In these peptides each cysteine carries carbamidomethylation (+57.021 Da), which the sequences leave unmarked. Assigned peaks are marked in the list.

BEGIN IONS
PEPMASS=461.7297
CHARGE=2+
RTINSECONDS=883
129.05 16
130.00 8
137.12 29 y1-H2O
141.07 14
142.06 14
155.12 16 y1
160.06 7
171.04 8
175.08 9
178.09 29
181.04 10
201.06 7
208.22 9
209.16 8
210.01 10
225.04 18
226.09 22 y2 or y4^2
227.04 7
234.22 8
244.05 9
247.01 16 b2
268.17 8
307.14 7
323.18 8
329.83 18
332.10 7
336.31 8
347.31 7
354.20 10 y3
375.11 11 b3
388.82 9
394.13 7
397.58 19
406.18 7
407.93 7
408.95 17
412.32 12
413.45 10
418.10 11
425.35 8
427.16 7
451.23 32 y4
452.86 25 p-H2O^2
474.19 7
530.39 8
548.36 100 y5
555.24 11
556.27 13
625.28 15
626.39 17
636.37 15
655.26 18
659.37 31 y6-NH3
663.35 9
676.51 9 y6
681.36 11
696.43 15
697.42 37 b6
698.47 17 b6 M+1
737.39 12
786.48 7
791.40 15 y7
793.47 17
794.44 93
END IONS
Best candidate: MDQPPQAK(+8)
Certainty: 99%
PTMs: a heavy SILAC label on K8 | Formula: C32[13C]6H63N9[15N]2O13S | Calculated monoisotopic mass: 921.4470 Da | Precursor error: -2.3 ppm | Explained intensity: 37% | Cleavages seen: 7 of 7 | Precursor neutral mass: 921.445 Da | Order not fixed by the main ion series: none

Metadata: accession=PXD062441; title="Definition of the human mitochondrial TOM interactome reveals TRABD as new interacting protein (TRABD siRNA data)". Species of origin: Homo sapiens. Protease: trypsin. MS/MS on Orbitrap Ascend, fragmentation by HCD. Fragment m/z values are accurate only to about 0.5.